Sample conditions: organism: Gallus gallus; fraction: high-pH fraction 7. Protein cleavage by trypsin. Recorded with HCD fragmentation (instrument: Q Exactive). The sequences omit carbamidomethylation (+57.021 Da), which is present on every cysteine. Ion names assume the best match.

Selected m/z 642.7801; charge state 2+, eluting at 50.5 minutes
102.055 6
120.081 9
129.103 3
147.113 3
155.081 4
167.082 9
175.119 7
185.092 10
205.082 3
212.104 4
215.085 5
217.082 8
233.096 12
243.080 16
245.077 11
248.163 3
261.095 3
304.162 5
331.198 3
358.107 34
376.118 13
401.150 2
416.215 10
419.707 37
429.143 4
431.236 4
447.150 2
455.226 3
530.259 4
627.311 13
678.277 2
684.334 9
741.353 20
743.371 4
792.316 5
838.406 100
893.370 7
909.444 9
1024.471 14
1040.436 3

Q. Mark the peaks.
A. 838.406 -> y8; 419.707 -> y8^2+; 358.107 -> b3-18; 741.353 -> y7; 243.080 -> b2-18; 1024.471 -> y10; 627.311 -> y5; 376.118 -> b3; 233.096 -> a2; 909.444 -> y9; 684.334 -> y6; 175.119 -> y1; 102.055 -> a1; 304.162 -> y2; 530.259 -> y4; 212.104 -> internal-PGG; 155.081 -> internal-PG; 429.143 -> b4-18; 455.226 -> y9^2+

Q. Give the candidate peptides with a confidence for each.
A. EMDAPGGPPEER
Assignment confidence: firm

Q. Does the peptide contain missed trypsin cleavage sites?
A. The peptide contains none.

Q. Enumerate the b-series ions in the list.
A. b3.

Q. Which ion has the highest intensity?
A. m/z: 838.406 | Ion: y8 | Description: the last 8 residues (PGGPPEER), charge 1+